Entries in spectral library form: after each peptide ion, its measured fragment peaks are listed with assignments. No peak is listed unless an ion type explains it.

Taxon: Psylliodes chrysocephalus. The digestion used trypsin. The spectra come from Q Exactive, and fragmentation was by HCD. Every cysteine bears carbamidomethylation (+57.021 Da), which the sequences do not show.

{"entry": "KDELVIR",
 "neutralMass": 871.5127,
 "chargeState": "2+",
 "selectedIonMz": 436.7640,
 "MZ": [72.081, 84.081, 86.097, 101.107, 175.119, 226.118, 227.102, 244.129, 387.270, 428.250, 500.352, 629.396, 744.420],
 "i": [579, 675, 999, 61, 178, 99, 58, 54, 59, 304, 51, 92, 150],
 "ann": ["imm V", "imm K-NH3", "imm L/I", "a1", "y1", "b2-H2O", "b2-NH3", "b2", "y3", "parent-NH3++", "y4", "y5", "y6"]}
Match probability: 0.99

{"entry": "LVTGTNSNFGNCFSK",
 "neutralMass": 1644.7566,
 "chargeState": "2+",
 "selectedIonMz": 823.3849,
 "MZ": [120.081, 129.102, 130.086, 147.113, 159.076, 185.165, 213.160, 234.145, 258.144, 260.123, 314.206, 381.214, 541.246, 629.267, 655.288, 708.304, 708.801, 712.307, 717.307, 814.377, 859.379, 973.421, 1060.456, 1157.463, 1174.496, 1275.545, 1332.562, 1416.588, 1433.608],
 "i": [81, 380, 91, 158, 89, 999, 637, 234, 81, 92, 134, 153, 160, 74, 95, 175, 177, 462, 93, 95, 405, 234, 335, 73, 330, 141, 249, 113, 466],
 "ann": ["imm F", "y1-H2O", "y1-NH3", "y1", "internal-TG", "a2", "b2", "y2", "internal-VTG", "internal-TGT", "b3", "y3", "y4", "y11-H2O++", "y5", "y13-H2O++", "y13-NH3++", "y6", "y13++", "parent-H2O++", "y7", "y8", "y9", "y10-NH3", "y10", "y11", "y12", "y13-NH3", "y13"]}
Match probability: 0.99